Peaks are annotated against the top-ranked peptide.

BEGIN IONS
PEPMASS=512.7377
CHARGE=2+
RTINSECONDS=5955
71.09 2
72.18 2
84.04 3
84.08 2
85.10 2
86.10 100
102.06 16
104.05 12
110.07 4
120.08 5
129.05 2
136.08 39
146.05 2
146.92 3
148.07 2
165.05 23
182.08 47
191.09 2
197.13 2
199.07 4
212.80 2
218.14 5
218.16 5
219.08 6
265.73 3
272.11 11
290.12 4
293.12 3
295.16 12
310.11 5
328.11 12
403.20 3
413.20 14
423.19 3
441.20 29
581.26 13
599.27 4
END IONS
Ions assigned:
  182.08 y1
  295.16 y2
  199.07 b2
  328.11 b3
  441.20 b4
  599.27 b6
  310.11 b3-H2O
  423.19 b4-H2O
  581.26 b6-H2O
  84.04 a1
  413.20 a4
  191.09 internal SM-CO
  219.08 internal SM
  272.11 internal ASM-H2O
  290.12 internal ASM
  403.20 internal IASM
  86.10 Imm-L/I
  102.06 Imm-E
  104.05 Imm-M
  136.08 Imm-Y
Assignment: [-17.0265]-QSEIASMLY (0.99)
Mods: cyclisation to pyroglutamate on the N-terminus | Formula: C45H69N9O16S | Theoretical neutral mass: 1023.4583 Da | Share of listed intensity explained: 83% | Bond coverage: 6 of 8 | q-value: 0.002 | Protein: KN motif and ankyrin repeat domain-containing protein 2 (KANK2, Q63ZY3) | Organism: Homo sapiens | Order taken from the database: Q1-S2, A5-S6

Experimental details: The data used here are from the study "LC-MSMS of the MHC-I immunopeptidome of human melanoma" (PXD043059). Sample from Homo sapiens. Conditions of this sample: extract: MHC class I immunoprecipitated peptides. Prep note: protease digestion skipped. Spectra were acquired on orbitrap.